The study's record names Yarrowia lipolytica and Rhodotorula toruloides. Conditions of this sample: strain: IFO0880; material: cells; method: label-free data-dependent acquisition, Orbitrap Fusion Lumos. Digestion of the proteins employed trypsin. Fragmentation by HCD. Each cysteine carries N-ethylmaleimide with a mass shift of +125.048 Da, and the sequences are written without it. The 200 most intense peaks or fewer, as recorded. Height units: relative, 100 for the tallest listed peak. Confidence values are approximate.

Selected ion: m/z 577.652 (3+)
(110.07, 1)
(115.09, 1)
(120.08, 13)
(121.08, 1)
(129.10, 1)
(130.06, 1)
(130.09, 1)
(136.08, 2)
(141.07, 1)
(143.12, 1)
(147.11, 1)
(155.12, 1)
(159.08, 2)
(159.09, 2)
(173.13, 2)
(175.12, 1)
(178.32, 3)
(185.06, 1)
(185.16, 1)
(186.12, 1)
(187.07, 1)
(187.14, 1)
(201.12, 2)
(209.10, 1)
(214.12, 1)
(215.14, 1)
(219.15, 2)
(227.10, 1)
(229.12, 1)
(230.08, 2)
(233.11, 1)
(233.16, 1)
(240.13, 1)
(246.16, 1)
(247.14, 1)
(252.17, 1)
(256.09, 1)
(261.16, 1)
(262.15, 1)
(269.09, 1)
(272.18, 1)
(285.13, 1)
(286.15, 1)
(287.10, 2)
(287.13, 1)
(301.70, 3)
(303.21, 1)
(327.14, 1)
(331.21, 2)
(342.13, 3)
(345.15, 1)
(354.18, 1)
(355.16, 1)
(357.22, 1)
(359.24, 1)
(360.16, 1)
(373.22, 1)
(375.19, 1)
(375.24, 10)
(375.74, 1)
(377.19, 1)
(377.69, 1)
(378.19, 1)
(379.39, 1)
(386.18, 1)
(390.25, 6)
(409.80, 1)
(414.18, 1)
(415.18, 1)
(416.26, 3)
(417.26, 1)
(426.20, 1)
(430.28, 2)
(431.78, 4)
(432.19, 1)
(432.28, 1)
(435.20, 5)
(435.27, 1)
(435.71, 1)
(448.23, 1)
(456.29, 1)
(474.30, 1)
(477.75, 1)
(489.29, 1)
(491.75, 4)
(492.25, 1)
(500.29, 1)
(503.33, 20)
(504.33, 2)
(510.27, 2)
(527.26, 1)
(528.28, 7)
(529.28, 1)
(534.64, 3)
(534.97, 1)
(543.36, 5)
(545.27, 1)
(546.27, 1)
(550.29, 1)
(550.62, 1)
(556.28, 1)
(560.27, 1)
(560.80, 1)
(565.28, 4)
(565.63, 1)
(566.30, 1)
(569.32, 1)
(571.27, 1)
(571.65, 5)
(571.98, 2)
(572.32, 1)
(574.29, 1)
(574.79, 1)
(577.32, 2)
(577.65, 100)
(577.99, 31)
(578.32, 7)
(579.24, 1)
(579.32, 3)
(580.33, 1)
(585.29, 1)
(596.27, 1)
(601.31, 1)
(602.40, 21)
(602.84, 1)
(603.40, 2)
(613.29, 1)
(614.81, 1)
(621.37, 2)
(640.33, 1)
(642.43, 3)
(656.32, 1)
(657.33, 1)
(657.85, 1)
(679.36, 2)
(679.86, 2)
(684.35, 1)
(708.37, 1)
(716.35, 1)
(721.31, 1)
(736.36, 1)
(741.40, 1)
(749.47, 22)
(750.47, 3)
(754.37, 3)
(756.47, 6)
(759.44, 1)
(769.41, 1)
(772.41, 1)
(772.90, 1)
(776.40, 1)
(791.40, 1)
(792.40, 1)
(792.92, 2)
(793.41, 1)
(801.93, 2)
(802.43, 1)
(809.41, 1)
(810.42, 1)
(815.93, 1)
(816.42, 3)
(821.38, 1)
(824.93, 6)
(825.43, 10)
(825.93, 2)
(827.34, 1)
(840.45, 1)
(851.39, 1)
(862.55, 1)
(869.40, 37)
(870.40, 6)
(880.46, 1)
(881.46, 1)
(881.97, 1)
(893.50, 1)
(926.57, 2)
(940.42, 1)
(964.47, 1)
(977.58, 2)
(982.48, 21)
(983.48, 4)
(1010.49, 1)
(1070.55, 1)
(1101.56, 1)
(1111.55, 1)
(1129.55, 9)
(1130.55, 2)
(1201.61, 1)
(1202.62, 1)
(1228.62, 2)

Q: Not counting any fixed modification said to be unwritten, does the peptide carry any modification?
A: No, none.

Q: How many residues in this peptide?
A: Residues: 14.

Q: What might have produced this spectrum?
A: ERIEPEDIFVLSRK
Probability: 99%

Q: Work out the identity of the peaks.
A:
120.08  imm. F
121.08  imm. F M+1
129.10  y1-H2O
130.09  y1-NH3
147.11  y1
173.13  int LS-CO
201.12  int LS
219.15  int FV-CO
227.10  int EP
229.12  int DI
233.16  int IF-CO
247.14  int FV
252.17  y4^2
261.16  int IF
286.15  b2
301.70  y5^2
303.21  y2
342.13  int PED
357.22  int LSR
375.24  y6^2
375.74  y6^2 M+1
377.69  b6^2
378.19  b6^2 M+1
390.25  y3
426.20  b7-H2O^2
431.78  y7^2
432.28  y7^2 M+1
435.20  b7^2
435.71  b7^2 M+1
456.29  int VLSR
489.29  y8^2
491.75  b8^2
492.25  b8^2 M+1
503.33  y4
504.33  y4 M+1
510.27  b4-H2O
528.28  b4
529.28  b4 M+1
534.64  y13^3
534.97  y13^3 M+1
556.28  b9-H2O^2
565.28  b9^2
571.65  p-H2O^3
571.98  p-H2O^3 M+1
572.32  p-H2O^3 M+2
577.65  p^3
577.99  p^3 M+1
578.32  p^3 M+2
602.40  y5
603.40  y5 M+1
614.81  b10^2
736.36  b6-H2O
749.47  y6
750.47  y6 M+1
754.37  b6
792.92  b13^2
851.39  b7-H2O
862.55  y7
869.40  b7
870.40  b7 M+1
964.47  b8-H2O
977.58  y8
982.48  b8
983.48  b8 M+1
1101.56  a9
1111.55  b9-H2O
1129.55  b9
1130.55  b9 M+1
1228.62  b10
Further peaks fit a co-eluting peptide: DNGLNVIVGVR [z=2] - y1 175.12, b2 230.08, b3 287.10, y3 331.21, y4 430.28, y5 543.36, b6 613.29, y6 642.43, y7 756.47